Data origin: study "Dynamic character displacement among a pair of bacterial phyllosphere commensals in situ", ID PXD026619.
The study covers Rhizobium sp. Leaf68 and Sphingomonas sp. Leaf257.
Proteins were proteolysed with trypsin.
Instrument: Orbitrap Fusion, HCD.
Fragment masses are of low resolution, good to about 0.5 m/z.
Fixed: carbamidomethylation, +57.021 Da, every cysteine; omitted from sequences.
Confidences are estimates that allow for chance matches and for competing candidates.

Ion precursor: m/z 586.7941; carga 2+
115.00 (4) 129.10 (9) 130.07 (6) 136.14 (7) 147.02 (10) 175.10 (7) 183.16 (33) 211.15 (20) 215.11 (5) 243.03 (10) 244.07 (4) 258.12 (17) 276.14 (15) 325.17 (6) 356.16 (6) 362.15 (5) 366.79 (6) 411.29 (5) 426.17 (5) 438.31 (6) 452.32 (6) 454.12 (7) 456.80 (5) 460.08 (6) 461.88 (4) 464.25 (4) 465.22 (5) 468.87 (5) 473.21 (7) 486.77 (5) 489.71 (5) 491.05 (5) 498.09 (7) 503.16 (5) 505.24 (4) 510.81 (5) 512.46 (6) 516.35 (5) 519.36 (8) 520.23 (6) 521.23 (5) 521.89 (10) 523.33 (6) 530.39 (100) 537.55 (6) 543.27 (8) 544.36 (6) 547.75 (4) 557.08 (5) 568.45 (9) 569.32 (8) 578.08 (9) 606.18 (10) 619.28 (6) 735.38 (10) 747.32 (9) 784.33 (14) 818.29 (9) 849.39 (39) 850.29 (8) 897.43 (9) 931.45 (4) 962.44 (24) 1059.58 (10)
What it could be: {"IPLNESQDEK": 0.99}
Modifications: none | Calculated mass: 1171.5721 Da | Cleavages seen: 8 of 9 | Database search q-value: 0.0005 | Stretches of unproven order: Q7-D8
Peaks accounted for: 147.02 is y1 +K; 276.14 is y2 +E; 519.36 is y4 +QD; 606.18 is y5 +S; 735.38 is y6 +E; 849.39 is y7 +N; 962.44 is y8 +L; 1059.58 is y9 +P; 530.39 is y9²⁺; 211.15 is b2 +IP; 438.31 is b4 +LN; 897.43 is b8; 129.10 is y1-H2O; 258.12 is y2-H2O; 183.16 is a2; 578.08 is parent-H2O²⁺; 850.29 is y7+i